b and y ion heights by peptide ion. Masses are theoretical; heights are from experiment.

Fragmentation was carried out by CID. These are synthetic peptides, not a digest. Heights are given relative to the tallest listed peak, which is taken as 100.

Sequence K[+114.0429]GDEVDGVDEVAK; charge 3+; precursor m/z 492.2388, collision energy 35
147.113	1	y1
218.150	3	y2
272.622	2	b4^2
281.148	2	y5^2
317.218	2	y3
322.156	9	b5^2
330.682	3	y6^2
359.193	11	y7^2
379.669	21	b6^2
408.180	11	b7^2
415.194	1	b3
416.706	35	y8^2
446.261	4	y4
457.714	31	b8^2
515.228	3	b9^2
544.236	13	b4
561.288	100	y5
579.749	1	b10^2
629.283	6	b11^2
643.305	19	b5
660.356	6	y6
664.802	6	b12^2
717.378	14	y7
758.332	8	b6
815.353	6	b7
832.405	11	y8

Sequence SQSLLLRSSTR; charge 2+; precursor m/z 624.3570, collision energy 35
175.119	3	y1
216.098	22	b2
276.167	14	y2
303.130	14	b3
363.199	11	y3
399.745	5	b7^2
416.214	8	b4
450.231	38	y4
473.296	11	y8^2
516.812	16	y9^2
529.298	11	b5
580.841	11	y10^2
606.332	100	y5
719.416	8	y6
798.483	24	b7
832.500	8	y7
885.515	11	b8
972.547	22	b9
1032.616	16	y9
1073.595	35	b10

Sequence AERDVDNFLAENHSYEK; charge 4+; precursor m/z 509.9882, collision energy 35
201.087	1	b2
286.145	2	b5^2
343.659	10	b6^2
357.188	1	b3
364.177	11	y9^3
389.180	3	y6^2
400.680	8	b7^2
413.200	11	y10^3
451.214	21	y11^3
453.701	8	y7^2
472.215	6	b4
474.215	24	b8^2
489.220	86	y8^2
489.556	53	y12^3
504.567	6	b13^3
522.579	10	y13^3
526.251	2	y4
530.757	7	b9^2
545.762	100	y9^2
566.275	1	b10^2
571.283	4	b5
612.955	5	y15^3
619.296	35	y10^2
655.969	2	y16^3
663.310	1	y5
676.318	20	y11^2
686.310	7	b6
687.818	2	b12^2
733.831	6	y12^2
783.365	4	y13^2
800.353	8	b7
947.422	6	b8

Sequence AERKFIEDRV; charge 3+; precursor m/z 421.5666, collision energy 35
201.087	1	b2
243.145	1	b4^2
259.632	2	y4^2
274.187	4	y2
316.174	2	y5^2
316.679	14	b5^2
357.188	2	b3
373.221	14	b6^2
389.214	100	y3
437.743	1	b7^2
485.283	10	b4
495.256	3	b8^2
518.257	32	y4
531.806	3	y8^2
596.328	3	y9^2
631.341	9	y5
632.352	7	b5
778.409	1	y6

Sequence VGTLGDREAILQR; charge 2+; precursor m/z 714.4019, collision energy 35
258.145	3	b3
303.178	4	y2
365.216	1	y6^2
371.229	2	b4
416.262	10	y3
428.250	2	b5
443.267	100	y7^2
450.233	2	b9^2
500.780	2	y8^2
529.346	11	y4
543.277	5	b6
563.317	2	b11^2
585.833	7	y10^2
600.383	28	y5
627.346	7	b12^2
636.357	5	y11^2
664.868	3	y12^2
699.378	11	b7
729.425	16	y6
828.421	14	b8
885.526	7	y7
899.458	7	b9
1012.542	21	b10
1125.626	14	b11
1253.685	23	b12
1271.707	5	y11